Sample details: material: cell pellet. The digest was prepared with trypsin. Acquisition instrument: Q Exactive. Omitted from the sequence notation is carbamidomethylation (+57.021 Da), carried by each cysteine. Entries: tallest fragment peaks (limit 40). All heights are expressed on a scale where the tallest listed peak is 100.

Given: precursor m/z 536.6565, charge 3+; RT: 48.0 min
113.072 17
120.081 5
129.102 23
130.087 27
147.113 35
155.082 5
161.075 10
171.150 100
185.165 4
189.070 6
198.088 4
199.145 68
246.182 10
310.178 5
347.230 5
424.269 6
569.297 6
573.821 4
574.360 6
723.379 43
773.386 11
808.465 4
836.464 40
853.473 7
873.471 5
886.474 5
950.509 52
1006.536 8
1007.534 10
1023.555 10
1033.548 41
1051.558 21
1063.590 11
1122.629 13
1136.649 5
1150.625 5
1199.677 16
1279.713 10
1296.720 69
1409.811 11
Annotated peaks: 147.11 (y(1) +K), 246.18 (y(2) +V), 347.23 (y(3) +T), 574.36 (y(5) +LN), 873.47 (y(8) +PSD), 1199.68 (y(11) +GIR), 1296.72 (y(12) +P), 1409.81 (y(13) +L), 199.15 (b(2) +VV), 129.10 (y(1)-H2O), 130.09 (y(1)-NH3), 1279.71 (y(12)-NH3), 171.15 (a(2)), 155.08 (int. PG), 424.27 (int. PGIR)
Peptide call: VVLPGIRPSDLNTVK
Confidence: 0.99
Chemical formula: C72H126N20O21; Calculated mass: 1606.9406 Da; Mass error: +4.4 ppm; Cleavages seen: 8 of 14; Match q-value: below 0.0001; Protein match: Probable endolytic peptidoglycan transglycosylase RlpA (rlpA, A0A0B7H2L3); Order taken from the database: G5-R7, P8-D10, L11-N12